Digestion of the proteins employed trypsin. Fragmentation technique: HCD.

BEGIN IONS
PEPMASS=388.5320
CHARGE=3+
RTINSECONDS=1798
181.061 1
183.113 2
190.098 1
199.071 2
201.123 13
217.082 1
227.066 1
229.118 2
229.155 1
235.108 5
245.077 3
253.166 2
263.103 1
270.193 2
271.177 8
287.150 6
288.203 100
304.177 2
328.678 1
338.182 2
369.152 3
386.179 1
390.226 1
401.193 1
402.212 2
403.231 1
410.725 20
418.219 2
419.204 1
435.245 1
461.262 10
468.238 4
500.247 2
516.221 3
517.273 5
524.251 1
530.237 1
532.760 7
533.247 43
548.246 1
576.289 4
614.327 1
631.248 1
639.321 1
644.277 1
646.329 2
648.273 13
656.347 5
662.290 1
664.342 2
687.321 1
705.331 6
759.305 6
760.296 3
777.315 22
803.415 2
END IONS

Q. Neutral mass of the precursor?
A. 1162.574 Da = 3 × (m/z − 1.00728).

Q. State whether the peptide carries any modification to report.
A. The answer is no.

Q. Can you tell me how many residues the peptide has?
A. The peptide is 9 residues long.

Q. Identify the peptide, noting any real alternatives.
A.
- VEDFRNDIR - 0.99

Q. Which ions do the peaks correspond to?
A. 288.20: y2; 403.23: y3; 517.27: y4; 410.73: y6²⁺; 468.24: y7²⁺; 532.76: y8²⁺; 229.12: b2; 270.19: y2-H2O; 271.18: y2-NH3; 500.25: y4-NH3; 656.35: y5-NH3; 328.68: y5-NH3²⁺; 803.42: y6-NH3; 402.21: y6-NH3²⁺; 524.25: y8-NH3²⁺; 201.12: a2; 217.08: internal ED-CO; 227.07: internal ED-H2O; 235.11: internal DF-CO; 245.08: internal ED; 263.10: internal DF; 304.18: internal FR; 386.18: internal RND; 418.22: internal FRN; 419.20: internal DFR; 533.25: internal DFRN; 548.25: internal EDFR